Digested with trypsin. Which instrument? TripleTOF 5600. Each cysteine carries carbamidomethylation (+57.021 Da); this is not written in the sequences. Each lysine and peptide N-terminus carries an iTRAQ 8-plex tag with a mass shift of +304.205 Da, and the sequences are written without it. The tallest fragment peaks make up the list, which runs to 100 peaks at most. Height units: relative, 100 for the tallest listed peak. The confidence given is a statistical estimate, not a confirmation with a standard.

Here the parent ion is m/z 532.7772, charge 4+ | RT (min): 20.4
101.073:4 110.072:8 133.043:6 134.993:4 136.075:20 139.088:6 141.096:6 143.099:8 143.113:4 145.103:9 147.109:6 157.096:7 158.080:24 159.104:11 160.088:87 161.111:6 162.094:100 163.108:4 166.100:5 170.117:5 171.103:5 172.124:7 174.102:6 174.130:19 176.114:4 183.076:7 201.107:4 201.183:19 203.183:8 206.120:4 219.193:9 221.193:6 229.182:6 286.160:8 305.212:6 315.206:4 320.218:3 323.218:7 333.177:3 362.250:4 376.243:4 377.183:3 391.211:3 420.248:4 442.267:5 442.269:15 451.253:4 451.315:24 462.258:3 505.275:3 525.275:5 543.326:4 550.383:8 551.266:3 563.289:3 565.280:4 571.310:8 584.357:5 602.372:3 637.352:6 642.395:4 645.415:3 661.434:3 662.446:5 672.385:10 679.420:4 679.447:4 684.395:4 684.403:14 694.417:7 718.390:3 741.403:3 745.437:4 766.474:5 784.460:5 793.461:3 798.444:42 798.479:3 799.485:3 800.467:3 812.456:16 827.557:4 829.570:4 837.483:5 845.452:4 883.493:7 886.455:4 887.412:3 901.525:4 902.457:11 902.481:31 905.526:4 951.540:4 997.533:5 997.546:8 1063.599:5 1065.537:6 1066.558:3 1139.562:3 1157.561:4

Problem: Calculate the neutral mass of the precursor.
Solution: That works out to 2127.080 Da: (m/z − 1.00728) × 4.

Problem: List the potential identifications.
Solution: {"HELQANCYEEVK": 0.99}

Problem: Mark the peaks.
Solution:
m/z 451.315: y1
m/z 550.383: y2
m/z 679.420: y3
m/z 442.269: b1
m/z 571.310: b2
m/z 286.160: b2(2+)
m/z 684.395: b3
m/z 812.456: b4
m/z 883.493: b5
m/z 997.533: b6
m/z 1157.561: b7
m/z 1139.562: b7-H2O
m/z 543.326: a2
m/z 784.460: a4
m/z 110.072: imm H
m/z 133.043: imm C(cam)
m/z 136.075: imm Y
m/z 305.212: cleaved tag

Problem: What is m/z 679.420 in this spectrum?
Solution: The peak at m/z 679.420 comes from y3, that is, the last 3 residues (EVK), charge 1+.

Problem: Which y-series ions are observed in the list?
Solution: y1, y2 and y3.

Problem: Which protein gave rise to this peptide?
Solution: Cofilin-1 (Cfl1, P18760), residues 133 to 144.